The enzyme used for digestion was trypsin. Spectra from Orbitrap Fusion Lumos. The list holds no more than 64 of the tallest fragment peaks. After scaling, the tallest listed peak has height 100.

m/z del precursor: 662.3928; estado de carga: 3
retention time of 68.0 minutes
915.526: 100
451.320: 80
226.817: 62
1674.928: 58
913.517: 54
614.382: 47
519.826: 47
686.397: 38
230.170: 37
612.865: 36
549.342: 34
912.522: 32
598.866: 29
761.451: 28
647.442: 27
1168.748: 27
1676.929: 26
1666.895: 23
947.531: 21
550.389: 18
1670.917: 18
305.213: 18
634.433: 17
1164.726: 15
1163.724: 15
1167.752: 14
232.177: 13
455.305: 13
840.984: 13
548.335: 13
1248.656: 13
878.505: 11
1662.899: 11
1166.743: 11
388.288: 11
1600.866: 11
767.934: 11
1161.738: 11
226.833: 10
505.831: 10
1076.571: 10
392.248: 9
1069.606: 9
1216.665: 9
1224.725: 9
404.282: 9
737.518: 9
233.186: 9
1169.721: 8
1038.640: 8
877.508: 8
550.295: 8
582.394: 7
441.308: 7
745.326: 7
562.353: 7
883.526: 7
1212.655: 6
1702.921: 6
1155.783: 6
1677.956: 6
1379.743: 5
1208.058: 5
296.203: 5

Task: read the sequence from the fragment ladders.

The precursor, m/z 662.3928 with charge state 3+, has neutral mass 1984.157 Da.

Series: y; read from: C-terminus; start: water plus a proton (19.018):
y1 451.320: +432.302 = K(+304.21)
y2 614.382: +163.062 = Y
y3 761.451: +147.069 = F
y4 947.531: +186.080 = W
y5 1076.571: +129.040 = E
y7 1248.656: +172.085 = perhaps A + T (order unknown)
Subtracting the last y ion from MH+: 736.51 = K(+304.21) with the terminal +304.21

Series: b; read from: N-terminus; start: a proton (1.007):
b1 737.518: +736.511 = K(+304.21) with the terminal +304.21
b? 1038.640: +301.122 = perhaps D + W (order unknown)
b? 1224.725: +186.085 = W
(MH+ - H2O) less the final b ion: 742.43 = residues not identified by this step

These steps get as far as [TMTpro]-K[TMTpro]<172.085>EWFYK[TMTpro], leaving the gaps open.

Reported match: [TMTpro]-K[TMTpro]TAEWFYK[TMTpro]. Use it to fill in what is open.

TA weighs 172.085, for the gap of 172.085.
The peptide's calculated mass is 1984.160 Da.

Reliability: firm, 99%
Peaks accounted for:
cleaved tag: 305.21
y1: 451.32
b3^2: 455.31
b4^2: 519.83
b5^2: 612.87
y2: 614.38
b6^2: 686.40
b1: 737.52
y3: 761.45
b7^2: 767.93
y4: 947.53
b4: 1038.64
y5: 1076.57
b5: 1224.73
y7: 1248.66